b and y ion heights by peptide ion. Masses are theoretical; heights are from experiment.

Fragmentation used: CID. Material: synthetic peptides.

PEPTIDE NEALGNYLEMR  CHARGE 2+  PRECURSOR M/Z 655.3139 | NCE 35
```text
244.09 / 20.5 (b2)
306.16 / 8.0 (y2)
315.13 / 39.7 (b3)
356.18 / 0.3 (y5^2)
428.21 / 19.9 (b4)
435.20 / 18.0 (y3)
441.71 / 0.1 (y7^2)
485.24 / 3.0 (b5)
498.25 / 1.0 (y8^2)
533.77 / 3.5 (y9^2)
548.29 / 12.4 (y4)
598.29 / 1.6 (y10^2)
599.28 / 3.0 (b6)
711.35 / 10.1 (y5)
762.34 / 3.9 (b7)
825.39 / 11.4 (y6)
875.43 / 4.5 (b8)
882.41 / 100.0 (y7)
995.50 / 37.5 (y8)
1004.47 / 4.2 (b9)
1066.54 / 34.9 (y9)
1135.51 / 2.2 (b10)
1195.58 / 0.1 (y10)
```

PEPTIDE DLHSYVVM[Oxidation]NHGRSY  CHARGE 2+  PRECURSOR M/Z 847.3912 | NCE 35
```text
269.11 / 0.1 (y2)
366.18 / 16.7 (b3)
407.71 / 0.7 (b7^2)
425.21 / 5.7 (y3)
453.21 / 12.3 (b4)
481.23 / 0.1 (b8^2)
482.24 / 22.3 (y4)
490.22 / 0.3 (y8^2)
538.25 / 0.1 (b9^2)
539.76 / 0.3 (y9^2)
606.78 / 0.3 (b10^2)
616.27 / 11.7 (b5)
619.29 / 14.8 (y5)
621.29 / 1.8 (y10^2)
635.29 / 0.3 (b11^2)
664.81 / 11.4 (y11^2)
713.34 / 41.8 (b12^2)
715.34 / 38.6 (b6)
733.34 / 100.0 (y12^2)
733.34 / 100.0 (y6)
756.85 / 22.2 (b13^2)
789.88 / 56.9 (y13^2)
814.41 / 23.9 (b7)
880.37 / 24.2 (y7)
961.44 / 11.1 (b8)
979.44 / 42.8 (y8)
1075.49 / 8.1 (b9)
1078.51 / 31.5 (y9)
1212.55 / 13.7 (b10)
1241.57 / 21.8 (y10)
1269.57 / 4.4 (b11)
1328.61 / 31.9 (y11)
1465.66 / 0.6 (y12)
```

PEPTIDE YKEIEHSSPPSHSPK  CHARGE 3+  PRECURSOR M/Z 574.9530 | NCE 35
```text
166.10 / 0.1 (y3^2)
244.17 / 4.7 (y2)
278.15 / 0.1 (y5^2)
292.17 / 12.7 (b2)
326.67 / 1.3 (y6^2)
331.20 / 3.5 (y3)
332.17 / 1.0 (b5^2)
375.20 / 32.7 (y7^2)
400.70 / 7.6 (b6^2)
418.72 / 3.1 (y8^2)
421.21 / 5.6 (b3)
444.22 / 12.2 (b7^2)
462.23 / 4.1 (y9^2)
468.26 / 0.9 (y4)
487.73 / 22.5 (b8^2)
530.76 / 5.7 (y10^2)
534.29 / 5.1 (b4)
536.26 / 6.9 (b9^2)
555.29 / 3.8 (y5)
595.28 / 3.7 (y11^2)
628.30 / 1.4 (b11^2)
652.34 / 30.7 (y6)
663.33 / 3.5 (b5)
696.83 / 3.9 (b12^2)
716.35 / 100.0 (y13^2)
740.35 / 13.6 (b13^2)
749.39 / 32.5 (y7)
780.39 / 10.2 (y14^2)
788.87 / 2.3 (b14^2)
800.39 / 6.2 (b6)
836.43 / 10.5 (y8)
887.43 / 2.7 (b7)
923.46 / 7.9 (y9)
974.46 / 13.1 (b8)
1060.52 / 0.4 (y10)
1071.51 / 0.1 (b9)
1168.56 / 0.2 (b10)
1189.56 / 0.6 (y11)
```

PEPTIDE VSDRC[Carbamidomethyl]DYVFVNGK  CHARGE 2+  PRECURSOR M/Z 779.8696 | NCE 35
```text
302.13 / 2.4 (b3)
318.18 / 25.7 (y3)
332.19 / 1.5 (y6^2)
367.15 / 2.0 (b6^2)
417.25 / 21.1 (y4)
458.24 / 6.2 (b4)
471.24 / 3.4 (y8^2)
498.22 / 6.3 (b8^2)
551.26 / 1.3 (y9^2)
564.31 / 46.5 (y5)
571.75 / 2.5 (b9^2)
618.27 / 4.2 (b5)
629.31 / 44.2 (y10^2)
663.38 / 11.0 (y6)
678.31 / 5.9 (b11^2)
686.82 / 11.6 (y11^2)
706.82 / 16.2 (b12^2)
730.34 / 13.5 (y12^2)
733.29 / 64.0 (b6)
826.45 / 43.6 (y7)
896.36 / 24.1 (b7)
941.47 / 2.9 (y8)
995.43 / 100.0 (b8)
1101.50 / 6.1 (y9)
1142.49 / 65.6 (b9)
1241.56 / 68.8 (b10)
1257.60 / 0.3 (y10)
1355.60 / 28.6 (b11)
1412.63 / 12.1 (b12)
1459.66 / 0.2 (y12)
```

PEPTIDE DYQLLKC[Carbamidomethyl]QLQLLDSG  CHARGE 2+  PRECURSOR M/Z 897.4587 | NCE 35
```text
278.10 / 0.4 (y3)
279.10 / 0.5 (b2)
391.18 / 4.2 (y4)
407.16 / 5.0 (b3)
461.23 / 0.2 (b7^2)
504.27 / 8.9 (y5)
520.24 / 10.2 (b4)
525.26 / 1.0 (b8^2)
581.80 / 5.8 (b9^2)
632.33 / 11.8 (y6)
633.32 / 26.8 (b5)
637.84 / 3.3 (y11^2)
645.83 / 30.8 (b10^2)
694.38 / 11.5 (y12^2)
702.37 / 100.0 (b11^2)
745.41 / 9.0 (y7)
758.91 / 68.5 (b12^2)
761.42 / 5.5 (b6)
816.43 / 23.3 (b13^2)
839.95 / 0.8 (y14^2)
859.94 / 64.4 (b14^2)
873.47 / 2.3 (y8)
921.45 / 3.0 (b7)
1033.50 / 8.2 (y9)
1049.51 / 10.7 (b8)
1161.59 / 13.1 (y10)
1162.59 / 35.2 (b9)
1274.68 / 4.3 (y11)
1290.65 / 23.8 (b10)
1387.76 / 2.1 (y12)
1403.74 / 16.8 (b11)
1515.82 / 0.1 (y13)
1516.82 / 2.8 (b12)
1631.85 / 0.1 (b13)
```

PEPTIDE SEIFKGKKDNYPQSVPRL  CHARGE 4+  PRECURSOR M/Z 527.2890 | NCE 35
```text
193.13 / 1.7 (y3^2)
217.08 / 20.3 (b2)
242.67 / 1.1 (y4^2)
286.18 / 1.3 (y5^2)
288.20 / 0.7 (y2)
303.17 / 0.4 (b5^2)
306.85 / 0.1 (b8^3)
330.17 / 3.2 (b3)
345.19 / 0.2 (b9^3)
350.21 / 0.3 (y6^2)
383.21 / 0.9 (b10^3)
385.26 / 100.0 (y3)
398.74 / 21.4 (y7^2)
437.56 / 4.5 (b11^3)
439.57 / 1.1 (y11^3)
469.91 / 16.0 (b12^3)
477.23 / 5.1 (b4)
480.27 / 2.4 (y8^2)
482.27 / 1.7 (y12^3)
484.32 / 20.0 (y4)
501.28 / 4.6 (y13^3)
512.60 / 55.2 (b13^3)
517.29 / 2.6 (b9^2)
537.29 / 1.5 (y9^2)
541.61 / 10.0 (b14^3)
543.97 / 0.7 (y14^3)
571.36 / 49.1 (y5)
574.63 / 45.6 (b15^3)
593.00 / 9.4 (y15^3)
605.33 / 2.4 (b5)
606.98 / 2.2 (b16^3)
630.69 / 72.1 (y16^3)
655.84 / 38.6 (b11^2)
658.85 / 6.2 (y11^2)
662.35 / 1.7 (b6)
699.41 / 7.8 (y6)
704.37 / 16.7 (b12^2)
722.90 / 1.9 (y12^2)
751.41 / 1.3 (y13^2)
768.40 / 15.3 (b13^2)
790.45 / 0.9 (b7)
796.47 / 1.8 (y7)
811.91 / 25.4 (b14^2)
815.46 / 0.8 (y14^2)
861.45 / 3.3 (b15^2)
888.99 / 0.1 (y15^2)
945.53 / 0.1 (y16^2)
1073.57 / 0.2 (y9)
1310.67 / 0.1 (b11)
```

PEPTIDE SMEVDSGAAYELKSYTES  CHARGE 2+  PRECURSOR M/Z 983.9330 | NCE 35
```text
336.14 / 6.8 (y3)
348.12 / 8.3 (b3)
447.19 / 9.5 (b4)
499.20 / 4.5 (y4)
560.26 / 4.9 (y9^2)
562.22 / 13.6 (b5)
586.24 / 8.5 (y5)
631.30 / 6.3 (y11^2)
649.25 / 9.5 (b6)
691.32 / 6.6 (b13^2)
703.33 / 5.9 (y13^2)
706.27 / 32.0 (b7)
714.33 / 62.0 (y6)
760.84 / 7.8 (y14^2)
777.31 / 32.2 (b8)
810.38 / 18.9 (y15^2)
816.37 / 13.8 (b15^2)
827.41 / 45.0 (y7)
848.35 / 46.9 (b9)
866.89 / 26.5 (b16^2)
874.90 / 12.9 (y16^2)
931.41 / 72.9 (b17^2)
940.42 / 28.3 (y17^2)
956.46 / 100.0 (y8)
1011.41 / 24.4 (b10)
1119.52 / 65.0 (y9)
1140.45 / 26.4 (b11)
1190.56 / 52.1 (y10)
1253.54 / 37.9 (b12)
1261.59 / 13.8 (y11)
1318.62 / 20.0 (y12)
1381.63 / 24.0 (b13)
1405.65 / 23.1 (y13)
1468.66 / 16.6 (b14)
1520.68 / 19.8 (y14)
1619.74 / 6.8 (y15)
1631.73 / 41.2 (b15)
1732.77 / 10.5 (b16)
1748.79 / 1.6 (y16)
```

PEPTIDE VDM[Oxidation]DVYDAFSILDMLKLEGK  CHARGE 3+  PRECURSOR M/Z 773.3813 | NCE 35
```text
333.18 / 0.5 (y3)
344.22 / 0.8 (y6^2)
362.14 / 6.2 (b3)
409.74 / 1.0 (y7^2)
446.26 / 1.9 (y4)
467.26 / 0.8 (y8^2)
477.16 / 8.3 (b4)
523.80 / 0.9 (y9^2)
574.36 / 2.1 (y5)
576.23 / 7.6 (b5)
580.34 / 0.7 (y10^2)
623.86 / 2.6 (y11^2)
687.44 / 1.4 (y6)
697.39 / 5.5 (y12^2)
732.91 / 5.6 (y13^2)
739.30 / 2.5 (b6)
790.42 / 16.8 (y14^2)
818.48 / 1.8 (y7)
854.32 / 1.3 (b7)
871.96 / 100.0 (y15^2)
921.49 / 29.4 (y16^2)
925.36 / 1.4 (b8)
933.51 / 3.2 (y8)
936.94 / 0.6 (b16^2)
979.00 / 48.0 (y17^2)
993.48 / 0.9 (b17^2)
1046.59 / 3.4 (y9)
1052.52 / 42.1 (y18^2)
1058.00 / 0.8 (b18^2)
1072.43 / 0.7 (b9)
1086.52 / 0.7 (b19^2)
1110.03 / 25.8 (y19^2)
1159.46 / 0.7 (b10)
1159.68 / 0.7 (y10)
1246.71 / 1.0 (y11)
1272.55 / 0.2 (b11)
1385.63 / 0.1 (b12)
1393.78 / 0.2 (y12)
1464.81 / 0.4 (y13)
1500.66 / 0.1 (b13)
1579.84 / 0.2 (y14)
1631.70 / 0.2 (b14)
1742.90 / 0.1 (y15)
1744.78 / 0.1 (b15)
```

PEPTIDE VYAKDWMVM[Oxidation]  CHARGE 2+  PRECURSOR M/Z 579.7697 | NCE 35
```text
166.05 / 11.1 (y1)
263.14 / 28.8 (b2)
265.12 / 31.9 (y2)
289.15 / 0.6 (b5^2)
334.18 / 8.3 (b3)
382.19 / 0.5 (b6^2)
396.16 / 15.9 (y3)
413.19 / 1.3 (y6^2)
447.71 / 1.9 (b7^2)
448.70 / 1.6 (y7^2)
462.27 / 5.8 (b4)
497.25 / 6.7 (b8^2)
530.24 / 10.1 (y8^2)
697.27 / 7.4 (y5)
763.38 / 17.7 (b6)
825.36 / 16.6 (y6)
894.42 / 49.5 (b7)
896.40 / 100.0 (y7)
993.49 / 94.7 (b8)
1059.46 / 5.4 (y8)
```

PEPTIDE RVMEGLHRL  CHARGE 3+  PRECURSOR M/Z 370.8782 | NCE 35
```text
132.10 / 7.0 (y1)
194.11 / 0.3 (b3^2)
213.13 / 43.3 (y3^2)
256.18 / 8.0 (b2)
258.63 / 1.8 (b4^2)
269.68 / 11.6 (y4^2)
287.14 / 3.3 (b5^2)
288.20 / 17.0 (y2)
298.19 / 65.1 (y5^2)
343.69 / 2.4 (b6^2)
362.71 / 1.6 (y6^2)
387.22 / 19.4 (b3)
412.22 / 5.8 (b7^2)
425.26 / 100.0 (y3)
428.23 / 1.8 (y7^2)
477.76 / 1.6 (y8^2)
490.27 / 82.5 (b8^2)
516.26 / 34.8 (b4)
538.35 / 7.4 (y4)
573.28 / 50.6 (b5)
595.37 / 11.8 (y5)
686.37 / 11.2 (b6)
724.41 / 2.4 (y6)
823.42 / 0.1 (b7)
855.45 / 0.6 (y7)
954.52 / 0.1 (y8)
```

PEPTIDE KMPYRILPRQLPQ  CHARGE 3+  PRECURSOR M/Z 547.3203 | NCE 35
```text
244.13 / 3.0 (y2)
260.14 / 2.3 (b2)
321.19 / 0.1 (y5^2)
338.68 / 0.3 (b5^2)
357.20 / 0.2 (b3)
357.21 / 0.2 (y3)
369.72 / 0.5 (y6^2)
395.23 / 0.1 (b6^2)
426.26 / 0.3 (y7^2)
451.77 / 2.5 (b7^2)
485.27 / 0.2 (y4)
560.85 / 0.5 (y9^2)
578.34 / 0.5 (b9^2)
641.37 / 0.2 (y5)
642.37 / 1.1 (b10^2)
642.38 / 1.1 (y10^2)
676.36 / 0.9 (b5)
690.91 / 100.0 (y11^2)
698.92 / 8.4 (b11^2)
738.43 / 5.3 (y6)
747.44 / 4.8 (b12^2)
756.43 / 80.7 (y12^2)
789.44 / 0.1 (b6)
851.51 / 0.3 (y7)
902.53 / 0.2 (b7)
964.59 / 0.4 (y8)
1120.69 / 0.1 (y9)
```

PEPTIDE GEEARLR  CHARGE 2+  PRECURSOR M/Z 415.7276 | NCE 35
```text
175.12 / 75.0 (y1)
187.07 / 38.7 (b2)
258.17 / 86.6 (y4^2)
272.13 / 16.4 (b5^2)
288.20 / 27.9 (y2)
316.11 / 25.0 (b3)
322.70 / 100.0 (y5^2)
328.67 / 9.5 (b6^2)
387.15 / 77.9 (b4)
387.22 / 77.9 (y6^2)
444.30 / 18.9 (y3)
515.34 / 22.1 (y4)
543.25 / 25.0 (b5)
644.38 / 23.9 (y5)
656.34 / 29.2 (b6)
773.43 / 0.4 (y6)
```

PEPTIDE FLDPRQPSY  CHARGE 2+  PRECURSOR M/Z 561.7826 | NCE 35
```text
182.08 / 23.4 (y1)
261.16 / 34.7 (b2)
269.11 / 1.4 (y2)
315.17 / 0.4 (b5^2)
366.17 / 12.0 (y3)
374.19 / 4.0 (y6^2)
376.19 / 45.4 (b3)
379.20 / 0.2 (b6^2)
427.73 / 5.0 (b7^2)
431.71 / 13.4 (y7^2)
471.25 / 59.5 (b8^2)
488.25 / 8.4 (y8^2)
494.22 / 1.3 (y4)
629.34 / 2.4 (b5)
650.33 / 1.7 (y5)
747.38 / 100.0 (y6)
757.40 / 25.6 (b6)
854.45 / 0.3 (b7)
862.41 / 71.3 (y7)
941.48 / 24.4 (b8)
975.49 / 2.4 (y8)
```

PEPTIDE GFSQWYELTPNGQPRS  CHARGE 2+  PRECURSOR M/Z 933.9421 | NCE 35
```text
262.15 / 0.1 (y2)
292.13 / 0.5 (b3)
359.20 / 10.4 (y3)
420.19 / 1.2 (b4)
428.72 / 1.1 (y8^2)
485.26 / 0.7 (y9^2)
487.26 / 2.3 (y4)
544.28 / 4.4 (y5)
606.27 / 6.4 (b5)
631.31 / 1.7 (y11^2)
658.33 / 3.4 (y6)
724.35 / 4.1 (y12^2)
755.38 / 100.0 (y7)
769.33 / 8.3 (b6)
788.38 / 3.9 (y13^2)
831.90 / 5.2 (y14^2)
856.43 / 50.1 (y8)
881.42 / 11.5 (b15^2)
898.37 / 12.5 (b7)
969.51 / 15.5 (y9)
1011.46 / 24.7 (b8)
1098.55 / 14.6 (y10)
1112.50 / 38.5 (b9)
1209.56 / 1.2 (b10)
1261.62 / 15.3 (y11)
1323.60 / 2.7 (b11)
1380.62 / 1.8 (b12)
1447.70 / 5.7 (y12)
1508.68 / 13.6 (b13)
1575.76 / 0.6 (y13)
1605.73 / 0.5 (b14)
```